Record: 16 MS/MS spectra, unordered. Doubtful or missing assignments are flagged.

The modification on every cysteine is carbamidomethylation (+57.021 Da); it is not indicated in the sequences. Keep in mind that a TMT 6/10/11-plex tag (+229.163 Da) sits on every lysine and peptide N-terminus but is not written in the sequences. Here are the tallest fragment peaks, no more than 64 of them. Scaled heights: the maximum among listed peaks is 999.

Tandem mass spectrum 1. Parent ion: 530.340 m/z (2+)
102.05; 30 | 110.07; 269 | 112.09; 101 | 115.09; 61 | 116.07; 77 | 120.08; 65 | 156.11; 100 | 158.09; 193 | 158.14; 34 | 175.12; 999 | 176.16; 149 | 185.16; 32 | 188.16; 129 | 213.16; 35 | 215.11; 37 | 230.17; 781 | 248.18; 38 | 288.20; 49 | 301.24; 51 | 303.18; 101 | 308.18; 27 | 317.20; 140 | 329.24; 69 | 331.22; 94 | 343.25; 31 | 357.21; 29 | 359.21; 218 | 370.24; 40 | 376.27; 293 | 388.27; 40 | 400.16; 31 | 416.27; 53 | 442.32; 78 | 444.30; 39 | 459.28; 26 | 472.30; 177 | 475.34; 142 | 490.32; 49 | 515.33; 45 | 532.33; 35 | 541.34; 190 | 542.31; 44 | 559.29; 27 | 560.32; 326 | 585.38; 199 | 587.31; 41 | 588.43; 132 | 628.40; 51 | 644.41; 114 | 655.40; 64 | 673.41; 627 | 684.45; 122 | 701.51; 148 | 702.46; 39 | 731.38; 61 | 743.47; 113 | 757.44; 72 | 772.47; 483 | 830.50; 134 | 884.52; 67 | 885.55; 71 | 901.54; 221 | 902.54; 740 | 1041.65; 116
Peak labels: 175.12 -> y1 +R, 288.20 -> y2 +L, 644.41 -> y6, 743.47 -> y7 +V, 317.20 -> b1 +S, 416.27 -> b2 +V, 560.32 -> b4 +GS, 673.41 -> b5 +L, 772.47 -> b6 +V, 885.55 -> b7 +L, 158.09 -> y1-17, 370.24 -> y3-17, 542.31 -> b4-18, 655.40 -> b5-18, 388.27 -> a2, 532.33 -> a4, 357.21 -> int VGSL, 112.09 -> imm. R-17, 230.17 -> tag ion
Rank 1: SVGSLVLR
Confidence in the match: 0.85

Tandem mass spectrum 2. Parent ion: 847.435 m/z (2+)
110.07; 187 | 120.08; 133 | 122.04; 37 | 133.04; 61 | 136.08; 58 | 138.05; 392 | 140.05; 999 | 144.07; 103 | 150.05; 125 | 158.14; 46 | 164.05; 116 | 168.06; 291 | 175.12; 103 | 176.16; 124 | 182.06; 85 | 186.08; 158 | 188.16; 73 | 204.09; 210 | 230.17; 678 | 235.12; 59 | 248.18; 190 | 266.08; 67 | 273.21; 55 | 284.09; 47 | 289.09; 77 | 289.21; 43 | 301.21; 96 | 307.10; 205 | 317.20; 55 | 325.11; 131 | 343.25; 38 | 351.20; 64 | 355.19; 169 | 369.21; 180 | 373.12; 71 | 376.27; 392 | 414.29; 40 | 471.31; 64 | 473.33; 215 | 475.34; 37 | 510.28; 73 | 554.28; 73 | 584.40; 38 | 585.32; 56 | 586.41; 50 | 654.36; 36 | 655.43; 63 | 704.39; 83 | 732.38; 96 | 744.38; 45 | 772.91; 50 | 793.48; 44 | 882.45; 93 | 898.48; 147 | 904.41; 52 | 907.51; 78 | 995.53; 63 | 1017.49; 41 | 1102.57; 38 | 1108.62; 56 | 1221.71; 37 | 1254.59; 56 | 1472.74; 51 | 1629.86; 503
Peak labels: -
Rank 1: unassigned

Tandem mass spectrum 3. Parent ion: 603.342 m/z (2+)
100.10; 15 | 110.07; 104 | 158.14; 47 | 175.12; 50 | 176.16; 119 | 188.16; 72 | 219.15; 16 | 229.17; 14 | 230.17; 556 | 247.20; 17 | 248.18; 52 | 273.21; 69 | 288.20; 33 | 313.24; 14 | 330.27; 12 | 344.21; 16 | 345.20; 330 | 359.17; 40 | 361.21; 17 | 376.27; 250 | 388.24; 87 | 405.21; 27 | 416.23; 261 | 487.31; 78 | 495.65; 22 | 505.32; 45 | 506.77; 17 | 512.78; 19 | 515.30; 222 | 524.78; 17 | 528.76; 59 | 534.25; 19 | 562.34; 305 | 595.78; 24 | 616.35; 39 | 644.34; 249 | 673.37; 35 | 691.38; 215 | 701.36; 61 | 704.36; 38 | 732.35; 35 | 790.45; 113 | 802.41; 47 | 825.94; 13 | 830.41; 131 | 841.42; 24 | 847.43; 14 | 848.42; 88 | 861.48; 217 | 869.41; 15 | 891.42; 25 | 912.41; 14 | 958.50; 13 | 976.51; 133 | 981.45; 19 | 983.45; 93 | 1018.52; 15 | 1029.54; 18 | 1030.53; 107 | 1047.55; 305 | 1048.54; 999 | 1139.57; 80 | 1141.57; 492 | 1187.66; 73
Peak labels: -
Rank 1: no peptide assigned

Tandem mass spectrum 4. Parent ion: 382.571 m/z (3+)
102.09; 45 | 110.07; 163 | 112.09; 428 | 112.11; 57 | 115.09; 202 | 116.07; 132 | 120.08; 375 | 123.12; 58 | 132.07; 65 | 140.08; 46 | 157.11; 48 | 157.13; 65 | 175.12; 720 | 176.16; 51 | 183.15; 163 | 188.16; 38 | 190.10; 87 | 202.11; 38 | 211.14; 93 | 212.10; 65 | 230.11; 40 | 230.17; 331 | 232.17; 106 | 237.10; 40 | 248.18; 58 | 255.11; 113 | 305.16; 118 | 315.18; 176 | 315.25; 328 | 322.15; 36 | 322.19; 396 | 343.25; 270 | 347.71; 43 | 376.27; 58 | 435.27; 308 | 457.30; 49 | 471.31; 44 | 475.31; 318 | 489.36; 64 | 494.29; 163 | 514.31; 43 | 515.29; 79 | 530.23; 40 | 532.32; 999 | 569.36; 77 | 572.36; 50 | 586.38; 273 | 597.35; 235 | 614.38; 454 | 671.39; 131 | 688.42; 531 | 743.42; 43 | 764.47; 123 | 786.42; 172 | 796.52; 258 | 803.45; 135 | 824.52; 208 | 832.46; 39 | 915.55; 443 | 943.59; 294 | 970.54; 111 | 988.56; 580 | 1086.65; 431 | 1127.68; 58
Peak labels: 175.12 -> y1 +R, 322.19 -> y2 +F, 435.27 -> y3 +L, 532.32 -> y4 +P, 688.42 -> y5 +R, 803.45 -> y6 +D, 343.25 -> b1 +I, 614.38 -> b3 +DR, 824.52 -> b5 +PL, 157.11 -> y1-18, 305.16 -> y2-17, 514.31 -> y4-18, 515.29 -> y4-17, 671.39 -> y5-17, 786.42 -> y6-17, 597.35 -> b3-17, 347.71 -> b4-17^2, 315.25 -> a1, 586.38 -> a3, 796.52 -> a5, 183.15 -> int PL-28, 211.14 -> int PL, 112.09 -> imm. R-17, 120.08 -> imm. F, 230.17 -> tag ion
Rank 1: IDRPLFR
Confidence in the match: 0.95

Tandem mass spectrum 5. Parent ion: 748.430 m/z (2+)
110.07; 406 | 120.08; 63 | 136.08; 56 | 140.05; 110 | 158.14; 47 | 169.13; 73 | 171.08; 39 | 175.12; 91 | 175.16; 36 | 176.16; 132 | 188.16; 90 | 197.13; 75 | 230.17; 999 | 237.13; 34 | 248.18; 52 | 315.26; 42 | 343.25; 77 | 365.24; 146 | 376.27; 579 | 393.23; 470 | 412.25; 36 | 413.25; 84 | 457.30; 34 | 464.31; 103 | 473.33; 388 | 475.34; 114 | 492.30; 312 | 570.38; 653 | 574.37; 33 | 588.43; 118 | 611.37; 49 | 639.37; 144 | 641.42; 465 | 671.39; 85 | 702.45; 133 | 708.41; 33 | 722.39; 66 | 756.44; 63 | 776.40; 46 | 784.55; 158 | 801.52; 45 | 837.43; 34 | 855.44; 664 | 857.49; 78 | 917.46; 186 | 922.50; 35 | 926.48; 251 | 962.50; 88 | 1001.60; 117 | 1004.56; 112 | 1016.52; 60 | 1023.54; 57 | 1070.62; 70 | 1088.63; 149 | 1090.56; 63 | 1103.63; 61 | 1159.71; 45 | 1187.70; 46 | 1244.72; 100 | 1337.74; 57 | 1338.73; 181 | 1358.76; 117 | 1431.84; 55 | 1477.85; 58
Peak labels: 376.27 -> y1 +K, 473.33 -> y2 +P, 574.37 -> y3 +T, 343.25 -> b1 +L, 722.39 -> b4 +YTD, 922.50 -> b6 +SL, 315.26 -> a1, 136.08 -> imm. Y, 230.17 -> tag ion
Rank 1: LYTDSLTPK
Confidence in the match: 0.45

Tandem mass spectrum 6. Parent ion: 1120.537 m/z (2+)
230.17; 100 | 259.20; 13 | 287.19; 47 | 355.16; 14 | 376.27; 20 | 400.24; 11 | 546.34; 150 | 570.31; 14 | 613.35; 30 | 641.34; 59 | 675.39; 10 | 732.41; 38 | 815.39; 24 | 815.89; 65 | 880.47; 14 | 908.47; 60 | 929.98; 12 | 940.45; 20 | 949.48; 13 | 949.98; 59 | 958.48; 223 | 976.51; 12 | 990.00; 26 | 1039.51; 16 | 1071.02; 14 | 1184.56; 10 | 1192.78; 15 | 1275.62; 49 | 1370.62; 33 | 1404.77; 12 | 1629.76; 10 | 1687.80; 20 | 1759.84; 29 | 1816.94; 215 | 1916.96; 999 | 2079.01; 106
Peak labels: -
Rank 1: none found

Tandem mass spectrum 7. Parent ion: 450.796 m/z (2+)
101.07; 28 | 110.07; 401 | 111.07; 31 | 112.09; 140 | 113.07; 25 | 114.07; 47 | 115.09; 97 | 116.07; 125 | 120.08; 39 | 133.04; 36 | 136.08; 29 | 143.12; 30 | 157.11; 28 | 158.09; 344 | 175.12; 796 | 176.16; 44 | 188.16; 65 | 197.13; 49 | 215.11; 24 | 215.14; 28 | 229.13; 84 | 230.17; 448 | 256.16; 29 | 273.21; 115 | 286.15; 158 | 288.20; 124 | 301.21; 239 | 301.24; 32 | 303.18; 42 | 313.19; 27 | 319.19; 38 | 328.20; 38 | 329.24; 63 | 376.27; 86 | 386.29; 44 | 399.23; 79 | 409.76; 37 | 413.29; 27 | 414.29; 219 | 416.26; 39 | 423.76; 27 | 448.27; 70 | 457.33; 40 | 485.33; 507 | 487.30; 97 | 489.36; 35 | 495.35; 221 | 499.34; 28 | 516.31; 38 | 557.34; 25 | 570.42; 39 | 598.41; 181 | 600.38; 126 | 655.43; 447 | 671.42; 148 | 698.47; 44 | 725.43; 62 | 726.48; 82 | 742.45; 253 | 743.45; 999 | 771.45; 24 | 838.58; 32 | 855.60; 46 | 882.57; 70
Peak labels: 175.12 -> y1 +R, 303.18 -> y3 +GA, 416.26 -> y4 +I, 487.30 -> y5 +A, 600.38 -> y6 +L, 301.21 -> b1 +A, 414.29 -> b2 +L, 485.33 -> b3 +A, 598.41 -> b4 +I, 655.43 -> b5 +G, 157.11 -> y1-18, 158.09 -> y1-17, 229.13 -> y2-17, 286.15 -> y3-17, 399.23 -> y4-17, 273.21 -> a1, 386.29 -> a2, 457.33 -> a3, 570.42 -> a4, 313.19 -> int AIGA, 112.09 -> imm. R-17, 230.17 -> tag ion
Rank 1: ALAIGAR
Confidence in the match: 0.55
Other candidates: ALALGAR [0.35]

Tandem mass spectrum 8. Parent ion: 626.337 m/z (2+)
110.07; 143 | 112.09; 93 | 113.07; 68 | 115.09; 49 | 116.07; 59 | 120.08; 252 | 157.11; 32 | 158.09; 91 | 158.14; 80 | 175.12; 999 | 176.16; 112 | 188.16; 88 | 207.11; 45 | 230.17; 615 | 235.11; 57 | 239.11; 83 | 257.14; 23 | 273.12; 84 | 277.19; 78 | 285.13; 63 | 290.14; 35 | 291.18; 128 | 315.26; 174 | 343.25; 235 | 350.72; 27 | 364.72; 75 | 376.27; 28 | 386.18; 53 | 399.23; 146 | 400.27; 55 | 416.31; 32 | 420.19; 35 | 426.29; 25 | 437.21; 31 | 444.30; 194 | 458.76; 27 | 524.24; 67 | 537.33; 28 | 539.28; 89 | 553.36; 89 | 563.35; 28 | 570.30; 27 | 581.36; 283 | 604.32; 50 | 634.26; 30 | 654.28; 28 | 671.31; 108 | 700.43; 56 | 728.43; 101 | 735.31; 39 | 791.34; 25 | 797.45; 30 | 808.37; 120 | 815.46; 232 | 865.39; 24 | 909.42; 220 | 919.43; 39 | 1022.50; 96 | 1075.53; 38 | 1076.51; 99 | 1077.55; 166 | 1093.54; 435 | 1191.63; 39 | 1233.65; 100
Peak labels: 175.12 -> y1 +R, 290.14 -> y2 +D, 437.21 -> y3 +F, 343.25 -> b1 +L, 444.30 -> b2 +T, 157.11 -> y1-18, 158.09 -> y1-17, 273.12 -> y2-17, 420.19 -> y3-17, 426.29 -> b2-18, 315.26 -> a1, 416.31 -> a2, 112.09 -> imm. R-17, 120.08 -> imm. F, 230.17 -> tag ion
Rank 1: LTNEQFDR
Confidence in the match: 0.70

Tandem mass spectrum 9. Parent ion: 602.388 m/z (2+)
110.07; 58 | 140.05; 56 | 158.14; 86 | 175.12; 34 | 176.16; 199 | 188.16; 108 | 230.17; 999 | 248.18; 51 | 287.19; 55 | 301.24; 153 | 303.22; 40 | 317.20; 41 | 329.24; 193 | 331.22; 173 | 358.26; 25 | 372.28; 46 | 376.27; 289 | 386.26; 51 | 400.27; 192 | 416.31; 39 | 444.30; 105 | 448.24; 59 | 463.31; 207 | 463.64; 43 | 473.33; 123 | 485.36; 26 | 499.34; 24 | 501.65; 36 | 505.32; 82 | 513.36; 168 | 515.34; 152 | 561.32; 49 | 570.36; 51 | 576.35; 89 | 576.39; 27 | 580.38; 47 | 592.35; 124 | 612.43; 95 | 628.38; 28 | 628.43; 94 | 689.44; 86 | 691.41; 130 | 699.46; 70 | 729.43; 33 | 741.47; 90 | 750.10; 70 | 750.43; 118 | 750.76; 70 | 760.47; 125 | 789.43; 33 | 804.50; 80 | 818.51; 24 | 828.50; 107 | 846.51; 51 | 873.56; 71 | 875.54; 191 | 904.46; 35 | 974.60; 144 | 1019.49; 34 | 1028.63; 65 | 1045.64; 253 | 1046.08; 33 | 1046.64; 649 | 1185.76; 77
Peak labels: 376.27 -> y1 +K, 505.32 -> y2 +E, 576.35 -> y3 +A, 689.44 -> y4 +L, 760.47 -> y5 +A, 873.56 -> y6 +I, 331.22 -> b1 +T, 444.30 -> b2 +I, 515.34 -> b3 +A, 628.43 -> b4 +L, 699.46 -> b5 +A, 828.50 -> b6 +E, 358.26 -> y1-18, 303.22 -> a1, 416.31 -> a2, 230.17 -> tag ion
Rank 1: TIALAEK
Confidence in the match: 0.95

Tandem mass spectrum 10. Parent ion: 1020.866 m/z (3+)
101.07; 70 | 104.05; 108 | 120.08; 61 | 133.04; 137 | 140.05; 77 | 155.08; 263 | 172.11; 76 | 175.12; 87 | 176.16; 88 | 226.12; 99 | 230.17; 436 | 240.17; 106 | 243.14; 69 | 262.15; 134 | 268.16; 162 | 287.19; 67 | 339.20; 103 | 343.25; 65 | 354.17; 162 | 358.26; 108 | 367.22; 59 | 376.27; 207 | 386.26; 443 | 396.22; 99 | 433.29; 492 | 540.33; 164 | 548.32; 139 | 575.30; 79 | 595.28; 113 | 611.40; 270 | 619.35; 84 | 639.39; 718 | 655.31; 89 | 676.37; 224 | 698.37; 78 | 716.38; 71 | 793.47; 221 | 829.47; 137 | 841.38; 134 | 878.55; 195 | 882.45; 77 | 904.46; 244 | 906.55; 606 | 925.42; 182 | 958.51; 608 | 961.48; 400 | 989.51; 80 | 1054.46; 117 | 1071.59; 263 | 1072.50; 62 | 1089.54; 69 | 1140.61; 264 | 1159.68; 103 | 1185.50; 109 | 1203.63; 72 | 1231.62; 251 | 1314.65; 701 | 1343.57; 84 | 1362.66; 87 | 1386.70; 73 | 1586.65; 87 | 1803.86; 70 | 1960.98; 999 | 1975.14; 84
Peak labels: 376.27 -> y1 +K, 433.29 -> y2 +G, 548.32 -> y3 +D, 619.35 -> y4 +A, 676.37 -> y5 +G, 904.46 -> y7 +PM, 961.48 -> y8 +G, 1089.54 -> y9 +Q, 1314.65 -> y12 +PGA, 287.19 -> b1 +G, 386.26 -> b2 +V, 540.33 -> b4 +PG, 639.39 -> b5 +V, 793.47 -> b7 +PG, 906.55 -> b8 +I, 358.26 -> a2, 611.40 -> a5, 878.55 -> a8, 155.08 -> int PG, 226.12 -> int PGA, 268.16 -> int PGI, 339.20 -> int PGLA, 354.17 -> int PGAQ, 396.22 -> int PGLAG, 101.07 -> imm. Q, 104.05 -> imm. M, 230.17 -> tag ion
Rank 1: GVPGVPGIPGLAGMQGEPGAQGPMGADGK
Confidence in the match: 0.99

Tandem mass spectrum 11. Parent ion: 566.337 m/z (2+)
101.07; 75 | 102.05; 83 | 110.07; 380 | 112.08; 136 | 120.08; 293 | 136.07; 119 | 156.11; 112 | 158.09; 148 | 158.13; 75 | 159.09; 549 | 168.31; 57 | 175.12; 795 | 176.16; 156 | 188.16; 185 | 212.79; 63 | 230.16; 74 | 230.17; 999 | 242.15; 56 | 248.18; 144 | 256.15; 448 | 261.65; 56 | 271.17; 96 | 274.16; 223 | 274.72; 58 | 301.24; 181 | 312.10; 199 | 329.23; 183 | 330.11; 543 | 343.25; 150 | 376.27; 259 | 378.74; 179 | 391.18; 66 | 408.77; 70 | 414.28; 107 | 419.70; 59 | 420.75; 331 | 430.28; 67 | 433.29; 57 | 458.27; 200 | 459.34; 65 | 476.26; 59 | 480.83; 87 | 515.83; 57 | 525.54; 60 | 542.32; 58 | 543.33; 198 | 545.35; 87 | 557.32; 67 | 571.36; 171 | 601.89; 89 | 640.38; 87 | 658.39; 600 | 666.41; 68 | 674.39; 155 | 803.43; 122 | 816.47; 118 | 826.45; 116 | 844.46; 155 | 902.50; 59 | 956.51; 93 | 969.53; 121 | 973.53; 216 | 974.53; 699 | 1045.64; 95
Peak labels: 175.12 -> y1 +R, 674.39 -> y5, 803.43 -> y6 +E, 329.23 -> b1 +V, 458.27 -> b2 +E, 571.36 -> b3 +L, 658.39 -> b4 +S, 844.46 -> b5 +W, 158.09 -> y1-17, 271.17 -> y2-17, 640.38 -> b4-18, 826.45 -> b5-18, 301.24 -> a1, 430.28 -> a2, 816.47 -> a5, 557.32 -> parent-18^2, 102.05 -> imm. E, 112.08 -> imm. R-17, 159.09 -> imm. W, 230.17 -> tag ion
Rank 1: VELSWLR
Confidence in the match: 0.85

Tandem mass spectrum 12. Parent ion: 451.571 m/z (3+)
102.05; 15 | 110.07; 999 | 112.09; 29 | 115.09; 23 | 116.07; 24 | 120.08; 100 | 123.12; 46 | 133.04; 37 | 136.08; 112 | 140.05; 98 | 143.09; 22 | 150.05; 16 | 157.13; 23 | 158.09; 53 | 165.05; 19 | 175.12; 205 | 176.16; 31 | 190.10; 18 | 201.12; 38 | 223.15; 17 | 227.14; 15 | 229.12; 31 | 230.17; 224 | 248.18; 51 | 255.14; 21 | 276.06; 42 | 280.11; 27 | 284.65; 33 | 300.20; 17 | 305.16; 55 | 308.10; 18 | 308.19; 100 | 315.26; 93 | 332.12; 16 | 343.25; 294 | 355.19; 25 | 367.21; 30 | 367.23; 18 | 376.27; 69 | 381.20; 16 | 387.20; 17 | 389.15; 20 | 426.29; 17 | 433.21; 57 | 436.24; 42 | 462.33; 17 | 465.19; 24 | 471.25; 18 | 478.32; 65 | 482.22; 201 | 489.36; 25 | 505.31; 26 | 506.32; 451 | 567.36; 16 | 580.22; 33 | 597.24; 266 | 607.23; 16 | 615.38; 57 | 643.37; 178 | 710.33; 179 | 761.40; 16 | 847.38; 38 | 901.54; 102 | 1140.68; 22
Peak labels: 175.12 -> y1 +R, 482.22 -> y3 +CF, 597.24 -> y4 +D, 710.33 -> y5 +I, 847.38 -> y6 +H, 343.25 -> b1 +I, 506.32 -> b2 +Y, 643.37 -> b3 +H, 436.24 -> b5^2 +ID, 158.09 -> y1-17, 305.16 -> y2-17, 465.19 -> y3-17, 580.22 -> y4-17, 315.26 -> a1, 478.32 -> a2, 615.38 -> a3, 201.12 -> int ID-28, 229.12 -> int ID, 276.06 -> int DC, 280.11 -> int CF-28, 308.10 -> int CF, 389.15 -> int IDC, 110.07 -> imm. H, 112.09 -> imm. R-17, 120.08 -> imm. F, 133.04 -> imm. C(cam), 136.08 -> imm. Y, 230.17 -> tag ion
Rank 1: IYHIDCFR
Confidence in the match: 0.95

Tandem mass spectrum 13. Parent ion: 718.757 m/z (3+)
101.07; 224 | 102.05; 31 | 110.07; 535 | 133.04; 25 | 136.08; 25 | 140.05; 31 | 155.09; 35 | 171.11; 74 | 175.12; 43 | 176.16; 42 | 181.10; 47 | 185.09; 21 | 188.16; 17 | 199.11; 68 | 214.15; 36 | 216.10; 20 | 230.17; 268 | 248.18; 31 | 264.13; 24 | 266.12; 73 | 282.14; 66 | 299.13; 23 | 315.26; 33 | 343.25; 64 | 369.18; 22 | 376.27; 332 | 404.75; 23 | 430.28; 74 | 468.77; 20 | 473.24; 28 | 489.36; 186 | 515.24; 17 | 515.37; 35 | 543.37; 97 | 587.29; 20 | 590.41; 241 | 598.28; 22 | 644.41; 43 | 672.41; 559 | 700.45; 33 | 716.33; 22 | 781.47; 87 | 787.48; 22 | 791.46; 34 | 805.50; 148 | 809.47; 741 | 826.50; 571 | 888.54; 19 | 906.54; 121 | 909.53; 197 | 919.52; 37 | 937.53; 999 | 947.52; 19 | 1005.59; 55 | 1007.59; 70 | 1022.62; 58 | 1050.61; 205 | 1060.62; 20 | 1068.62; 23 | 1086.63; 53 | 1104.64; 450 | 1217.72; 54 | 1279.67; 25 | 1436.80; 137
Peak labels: 376.27 -> y1 +K, 489.36 -> y2 +L, 590.41 -> y3 +T, 805.50 -> y5 +SQ, 906.54 -> y6 +T, 1007.59 -> y7 +T, 1104.64 -> y8 +P, 1217.72 -> y9 +L, 343.25 -> b1 +I, 430.28 -> b2 +S, 543.37 -> b3 +I, 672.41 -> b4 +E, 809.47 -> b5 +H, 937.53 -> b6 +Q, 1050.61 -> b7 +L, 700.45 -> y4-18, 787.48 -> y5-18, 888.54 -> y6-18, 1086.63 -> y8-18, 791.46 -> b5-18, 919.52 -> b6-18, 315.26 -> a1, 515.37 -> a3, 644.41 -> a4, 781.47 -> a5, 909.53 -> a6, 1022.62 -> a7, 171.11 -> int PT-28, 181.10 -> int PT-18, 199.11 -> int PT, 216.10 -> int SQ, 266.12 -> int HQ, 515.24 -> int PTTSQ, 101.07 -> imm. Q, 102.05 -> imm. E, 110.07 -> imm. H, 230.17 -> tag ion
Rank 1: ISIEHQLPTTSQTLK
Confidence in the match: 0.99

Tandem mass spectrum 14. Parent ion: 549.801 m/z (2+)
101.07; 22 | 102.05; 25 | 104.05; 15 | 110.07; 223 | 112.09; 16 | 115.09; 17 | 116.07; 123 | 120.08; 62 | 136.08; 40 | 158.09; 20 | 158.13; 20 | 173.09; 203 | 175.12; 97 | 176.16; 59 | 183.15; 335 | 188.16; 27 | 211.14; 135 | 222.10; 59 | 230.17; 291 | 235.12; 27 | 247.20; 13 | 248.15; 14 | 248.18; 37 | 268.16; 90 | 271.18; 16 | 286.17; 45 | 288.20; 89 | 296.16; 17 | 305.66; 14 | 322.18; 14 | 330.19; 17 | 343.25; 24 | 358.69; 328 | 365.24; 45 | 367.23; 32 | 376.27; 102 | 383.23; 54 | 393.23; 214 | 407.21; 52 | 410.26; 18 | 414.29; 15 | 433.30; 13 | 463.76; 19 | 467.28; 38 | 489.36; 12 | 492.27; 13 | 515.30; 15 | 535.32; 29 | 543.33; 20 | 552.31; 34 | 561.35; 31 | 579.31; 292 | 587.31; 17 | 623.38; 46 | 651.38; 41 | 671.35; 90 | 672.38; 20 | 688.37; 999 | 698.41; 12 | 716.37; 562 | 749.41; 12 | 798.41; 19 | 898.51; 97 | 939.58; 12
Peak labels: 116.07 -> y1 +P, 173.09 -> y2 +G, 286.17 -> y3 +L, 383.23 -> y4 +P, 393.23 -> b1 +Y, 579.31 -> b2 +W, 716.37 -> b3 +H, 407.21 -> b4^2 +P, 463.76 -> b5^2 +L, 492.27 -> b6^2 +G, 268.16 -> y3-18, 365.24 -> a1, 688.37 -> a3, 183.15 -> int PL-28, 211.14 -> int PL, 235.12 -> int HP, 110.07 -> imm. H, 136.08 -> imm. Y, 230.17 -> tag ion
Rank 1: YWHPLGP
Confidence in the match: 0.80

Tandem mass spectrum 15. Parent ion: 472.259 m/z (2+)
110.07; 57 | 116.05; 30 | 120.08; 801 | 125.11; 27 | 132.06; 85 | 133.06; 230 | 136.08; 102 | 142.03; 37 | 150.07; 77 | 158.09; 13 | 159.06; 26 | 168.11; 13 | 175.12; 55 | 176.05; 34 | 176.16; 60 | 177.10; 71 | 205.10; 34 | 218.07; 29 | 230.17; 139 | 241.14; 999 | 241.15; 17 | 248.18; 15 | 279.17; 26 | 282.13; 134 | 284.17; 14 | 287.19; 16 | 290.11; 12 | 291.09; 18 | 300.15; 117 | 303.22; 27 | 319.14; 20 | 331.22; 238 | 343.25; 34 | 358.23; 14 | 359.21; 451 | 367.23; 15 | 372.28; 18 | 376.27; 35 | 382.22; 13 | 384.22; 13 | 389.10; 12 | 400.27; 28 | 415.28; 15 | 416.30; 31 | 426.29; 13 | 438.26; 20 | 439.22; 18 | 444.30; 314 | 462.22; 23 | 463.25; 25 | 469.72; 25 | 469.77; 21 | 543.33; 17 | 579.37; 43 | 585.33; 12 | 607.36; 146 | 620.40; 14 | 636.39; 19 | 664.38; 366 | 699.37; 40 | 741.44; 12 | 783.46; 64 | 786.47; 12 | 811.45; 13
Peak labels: 133.06 -> y2 +GG, 331.22 -> b1 +T, 444.30 -> b2 +L, 607.36 -> b3 +Y, 664.38 -> b4 +G, 811.45 -> b5 +F, 319.14 -> y4-18, 426.29 -> b2-18, 303.22 -> a1, 416.30 -> a2, 579.37 -> a3, 636.39 -> a4, 783.46 -> a5, 463.25 -> parent-18^2, 177.10 -> int GF-28, 205.10 -> int GF, 120.08 -> imm. F, 136.08 -> imm. Y, 230.17 -> tag ion
Rank 1: TLYGFGG
Confidence in the match: 0.60

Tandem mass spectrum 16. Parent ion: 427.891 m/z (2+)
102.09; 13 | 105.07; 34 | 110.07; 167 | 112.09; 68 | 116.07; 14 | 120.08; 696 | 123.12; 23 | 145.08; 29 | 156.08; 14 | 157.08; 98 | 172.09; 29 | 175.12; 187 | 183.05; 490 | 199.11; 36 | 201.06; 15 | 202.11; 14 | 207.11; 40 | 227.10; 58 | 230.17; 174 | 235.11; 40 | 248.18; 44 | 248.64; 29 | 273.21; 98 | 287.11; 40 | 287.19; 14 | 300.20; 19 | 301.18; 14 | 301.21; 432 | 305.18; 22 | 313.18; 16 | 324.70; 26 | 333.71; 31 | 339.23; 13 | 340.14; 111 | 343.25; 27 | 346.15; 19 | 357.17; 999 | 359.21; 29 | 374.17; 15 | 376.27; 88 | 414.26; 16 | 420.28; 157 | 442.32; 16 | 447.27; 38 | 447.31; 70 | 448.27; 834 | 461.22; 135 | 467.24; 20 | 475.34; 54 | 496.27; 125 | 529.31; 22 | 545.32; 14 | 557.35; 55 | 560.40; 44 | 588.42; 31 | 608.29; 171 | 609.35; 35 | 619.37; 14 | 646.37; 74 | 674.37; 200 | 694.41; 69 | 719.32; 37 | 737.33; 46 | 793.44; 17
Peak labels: -
Rank 1: not identified

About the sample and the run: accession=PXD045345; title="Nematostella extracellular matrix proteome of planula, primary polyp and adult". The sample material stems from Nematostella vectensis. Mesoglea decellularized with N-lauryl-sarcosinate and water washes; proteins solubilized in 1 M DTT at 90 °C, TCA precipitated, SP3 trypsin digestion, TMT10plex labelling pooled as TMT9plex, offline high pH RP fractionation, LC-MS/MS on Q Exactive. The peptides come from proteins digested with trypsin. Acquisition was done on Q Exactive.